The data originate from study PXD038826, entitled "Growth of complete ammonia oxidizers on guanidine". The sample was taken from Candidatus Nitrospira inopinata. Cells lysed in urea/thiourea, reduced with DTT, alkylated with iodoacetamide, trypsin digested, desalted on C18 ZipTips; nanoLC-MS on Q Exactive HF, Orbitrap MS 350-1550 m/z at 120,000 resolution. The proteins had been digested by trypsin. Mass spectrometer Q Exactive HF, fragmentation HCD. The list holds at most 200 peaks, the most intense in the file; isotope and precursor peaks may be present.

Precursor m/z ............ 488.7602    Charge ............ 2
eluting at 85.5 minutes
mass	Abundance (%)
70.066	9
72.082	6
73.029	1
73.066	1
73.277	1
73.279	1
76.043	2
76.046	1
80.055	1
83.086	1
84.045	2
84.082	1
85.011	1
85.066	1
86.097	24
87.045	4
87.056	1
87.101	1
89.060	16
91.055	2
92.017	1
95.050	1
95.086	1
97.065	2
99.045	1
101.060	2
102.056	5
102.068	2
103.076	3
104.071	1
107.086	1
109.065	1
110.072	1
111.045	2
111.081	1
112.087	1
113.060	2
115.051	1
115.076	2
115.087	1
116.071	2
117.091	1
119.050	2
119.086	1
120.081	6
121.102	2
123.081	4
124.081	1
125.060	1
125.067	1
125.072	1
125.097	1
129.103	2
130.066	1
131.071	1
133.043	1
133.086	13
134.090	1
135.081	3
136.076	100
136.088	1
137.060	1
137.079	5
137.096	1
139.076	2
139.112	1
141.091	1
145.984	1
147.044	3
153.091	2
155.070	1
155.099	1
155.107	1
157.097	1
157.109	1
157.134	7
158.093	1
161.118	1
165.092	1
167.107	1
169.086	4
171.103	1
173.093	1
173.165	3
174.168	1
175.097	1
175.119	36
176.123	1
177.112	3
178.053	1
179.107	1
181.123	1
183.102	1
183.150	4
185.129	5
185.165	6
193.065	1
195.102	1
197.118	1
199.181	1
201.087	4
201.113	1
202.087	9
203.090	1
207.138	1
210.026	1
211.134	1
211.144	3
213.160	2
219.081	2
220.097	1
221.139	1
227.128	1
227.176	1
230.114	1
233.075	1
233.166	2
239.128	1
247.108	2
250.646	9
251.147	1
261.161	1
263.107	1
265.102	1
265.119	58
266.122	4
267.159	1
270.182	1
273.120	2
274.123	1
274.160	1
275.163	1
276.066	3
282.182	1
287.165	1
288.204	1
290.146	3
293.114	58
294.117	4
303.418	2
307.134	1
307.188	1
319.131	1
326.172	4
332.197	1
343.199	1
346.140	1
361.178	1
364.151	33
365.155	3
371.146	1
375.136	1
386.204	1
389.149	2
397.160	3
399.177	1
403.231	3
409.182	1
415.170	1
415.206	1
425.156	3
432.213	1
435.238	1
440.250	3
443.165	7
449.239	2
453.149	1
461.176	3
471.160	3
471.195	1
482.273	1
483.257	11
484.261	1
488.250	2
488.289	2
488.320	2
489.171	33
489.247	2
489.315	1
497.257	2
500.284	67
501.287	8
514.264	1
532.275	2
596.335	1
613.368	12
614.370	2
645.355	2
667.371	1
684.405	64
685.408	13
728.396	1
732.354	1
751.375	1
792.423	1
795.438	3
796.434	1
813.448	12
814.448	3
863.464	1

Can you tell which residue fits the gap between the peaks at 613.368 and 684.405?
They sit 71.037 apart, and that matches alanine (A) (residue mass 71.037).

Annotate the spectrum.
175.12 [y1 +R] | 290.15 [y2 +D] | 403.23 [y3 +L] | 500.28 [y4 +P] | 250.65 [y4 2+] | 613.37 [y5 +L] | 307.19 [y5 2+] | 684.41 [y6 +A] | 813.45 [y7 +E] | 293.11 [b2 +YE] | 364.15 [b3 +A] | 157.11 [y1-H2O] | 158.09 [y1-NH3] | 273.12 [y2-NH3] | 386.20 [y3-NH3] | 482.27 [y4-H2O] | 483.26 [y4-NH3] | 795.44 [y7-H2O] | 346.14 [b3-H2O] | 265.12 [a2] | 157.13 [AL-CO internal] | 173.09 [EA-CO internal] | 183.15 [LP-CO internal] | 185.13 [AL internal] | 201.09 [EA internal] | 211.14 [LP internal] | 282.18 [ALP internal] | 326.17 [PLD internal] | 70.07 [Imm-P] | 84.05 [Imm-E-H2O] | 86.10 [Imm-L/I] | 102.06 [Imm-E] | 112.09 [Imm-R-NH3] | 136.08 [Imm-Y] | 87.10 [Imm-L/I M+1] | 137.08 [Imm-Y M+1] | 176.12 [y1 M+1] | 251.15 [y4 2+ M+1] | 266.12 [a2 M+1] | 274.12 [y2-NH3 M+1] | 294.12 [b2 M+1] | 365.16 [b3 M+1] | 484.26 [y4-NH3 M+1] | 501.29 [y4 M+1] | 614.37 [y5 M+1] | 685.41 [y6 M+1] | 814.45 [y7 M+1]

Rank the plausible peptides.
#1 YEALPLDR (0.99)

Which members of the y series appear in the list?
y1, y2, y3, y4, y5, y6 and y7.

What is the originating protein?
DUF4168 domain-containing protein (NITINOP_3321, A0A0S4KVZ7), residues 117 to 124.

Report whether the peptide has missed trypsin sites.
Zero.

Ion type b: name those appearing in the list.
b2 and b3.